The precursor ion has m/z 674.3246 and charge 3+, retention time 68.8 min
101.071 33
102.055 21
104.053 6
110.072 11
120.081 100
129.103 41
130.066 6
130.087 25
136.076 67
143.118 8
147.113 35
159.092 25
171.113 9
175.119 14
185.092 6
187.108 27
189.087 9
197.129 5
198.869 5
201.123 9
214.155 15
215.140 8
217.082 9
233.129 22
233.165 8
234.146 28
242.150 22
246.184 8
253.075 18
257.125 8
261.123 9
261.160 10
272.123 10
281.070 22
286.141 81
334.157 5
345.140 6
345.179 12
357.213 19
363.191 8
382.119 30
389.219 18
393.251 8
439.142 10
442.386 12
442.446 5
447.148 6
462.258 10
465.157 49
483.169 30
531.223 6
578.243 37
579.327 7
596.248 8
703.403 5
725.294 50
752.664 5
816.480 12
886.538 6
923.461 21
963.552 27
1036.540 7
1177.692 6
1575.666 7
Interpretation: C[Pyro-carbamidomethyl]HTTIEPYLSEQWFVK (moderate, 75%)
Measured neutral mass: 2019.952 Da
Peak annotations:
147.113	y(1)
246.184	y(2)
393.251	y(3)
197.129	y(3)++
579.327	y(4)
923.461	y(7)
1036.540	y(8)
281.070	b(2)
382.119	b(3)
483.169	b(4)
596.248	b(5)
725.294	b(6)
129.103	y(1)-H2O
130.087	y(1)-NH3
465.157	b(4)-H2O
578.243	b(5)-H2O
253.075	a(2)
189.087	int(SE-CO)
201.123	int(LS)
215.140	int(TI)
217.082	int(SE)
233.129	int(PY-CO)
261.123	int(PY)
334.157	int(WF)
345.140	int(SEQ)
531.223	int(SEQW)
101.071	imm(Q)
102.055	imm(E)
110.072	imm(H)
120.081	imm(F)
136.076	imm(Y)
159.092	imm(W)

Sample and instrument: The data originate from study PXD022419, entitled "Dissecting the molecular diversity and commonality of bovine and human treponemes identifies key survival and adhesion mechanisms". The sample: material: cell pellet. The proteins had been digested by trypsin. The mass spectrometer was Q Exactive.